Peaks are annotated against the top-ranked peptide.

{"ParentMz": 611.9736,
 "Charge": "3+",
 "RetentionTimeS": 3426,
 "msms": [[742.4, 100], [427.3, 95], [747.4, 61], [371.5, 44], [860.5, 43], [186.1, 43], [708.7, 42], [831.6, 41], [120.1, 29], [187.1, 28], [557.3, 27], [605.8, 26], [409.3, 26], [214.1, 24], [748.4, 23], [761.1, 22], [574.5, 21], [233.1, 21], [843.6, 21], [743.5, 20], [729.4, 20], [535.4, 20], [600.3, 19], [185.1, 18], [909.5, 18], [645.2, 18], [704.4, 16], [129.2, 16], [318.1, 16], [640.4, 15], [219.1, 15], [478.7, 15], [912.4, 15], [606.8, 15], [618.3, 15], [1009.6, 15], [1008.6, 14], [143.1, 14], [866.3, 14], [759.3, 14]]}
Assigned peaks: 129.2: y1-H2O, 371.5: y8++, 535.4: y11-H2O++, 574.5: y6, 600.3: b5-H2O, 618.3: b5, 729.4: b6-H2O, 742.4: y8, 743.5: y8 isotope, 747.4: b6, 748.4: b6 isotope, 843.6: y9, 860.5: b7
Possible peptides:
  HSETYEIMTPASVGLAK, probability 0.90
Formula: C80H128N20O27S
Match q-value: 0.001
Protein's organism: Methylorubrum extorquens
Observed mass: 1832.899 Da

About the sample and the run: organism=Methylorubrum extorquens PA1. Experimental condition: strain: PA1; material: bacterial cells. Proteins were digested with trypsin. MS2 spectra: HCD, acquired on Orbitrap Fusion. Fragment masses are of low resolution, good to about 0.5 m/z.